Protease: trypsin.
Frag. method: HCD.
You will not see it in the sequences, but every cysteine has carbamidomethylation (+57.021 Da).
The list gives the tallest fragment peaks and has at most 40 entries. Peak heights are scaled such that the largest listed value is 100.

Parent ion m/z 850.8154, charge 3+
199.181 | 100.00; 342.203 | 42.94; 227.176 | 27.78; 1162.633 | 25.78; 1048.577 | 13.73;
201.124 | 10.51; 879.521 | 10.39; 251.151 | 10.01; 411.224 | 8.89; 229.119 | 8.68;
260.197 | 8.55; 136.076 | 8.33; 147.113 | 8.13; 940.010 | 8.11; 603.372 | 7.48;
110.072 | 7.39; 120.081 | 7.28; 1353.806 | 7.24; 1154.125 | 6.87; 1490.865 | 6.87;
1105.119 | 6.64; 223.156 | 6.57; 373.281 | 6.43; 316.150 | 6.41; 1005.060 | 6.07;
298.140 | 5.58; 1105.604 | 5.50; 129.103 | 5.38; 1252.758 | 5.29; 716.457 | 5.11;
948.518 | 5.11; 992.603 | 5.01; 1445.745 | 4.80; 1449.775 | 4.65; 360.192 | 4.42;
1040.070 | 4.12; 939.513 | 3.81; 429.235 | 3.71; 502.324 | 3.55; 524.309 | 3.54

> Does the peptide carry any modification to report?
The answer is no.

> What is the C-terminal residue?
Lysine, symbol K.

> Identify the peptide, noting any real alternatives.
LIDLSIQNYHTFLIYITELLK
Assignment confidence: 0.99

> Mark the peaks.
- 199.181: a2
- 342.203: b3
- 227.176: b2
- 1162.633: y19++
- 1048.577: y17++
- 201.124: int. LS
- 879.521: y7
- 229.119: int. ID
- 260.197: y2
- 136.076: immonium Y
- 147.113: y1
- 940.010: y15-NH3++
- 603.372: y5
- 110.072: immonium H
- 120.081: immonium F
- 1353.806: y11
- 1154.125: y19-NH3++
- 1490.865: y12
- 1105.119: y18++
- 373.281: y3
- 316.150: int. DLS
- 1005.060: y16++
- 298.140: int. DLS-H2O
- 129.103: y1-H2O
- 1252.758: y10
- 716.457: y6
- 948.518: y15++
- 992.603: y8
- 1445.745: b12
- 1040.070: y17-NH3++
- 939.513: y15-H2O++
- 429.235: int. IDLS
- 502.324: y4
- 524.309: b5-H2O

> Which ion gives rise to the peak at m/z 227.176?
The peak at m/z 227.176 belongs to b2, i.e. the first 2 residues (LI), charge 1+.

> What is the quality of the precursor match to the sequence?
The computed m/z is 850.8121; the error is therefore +3.9 ppm.

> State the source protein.
Apolipoprotein B-100 (APOB, P04114), residues 4520 to 4540.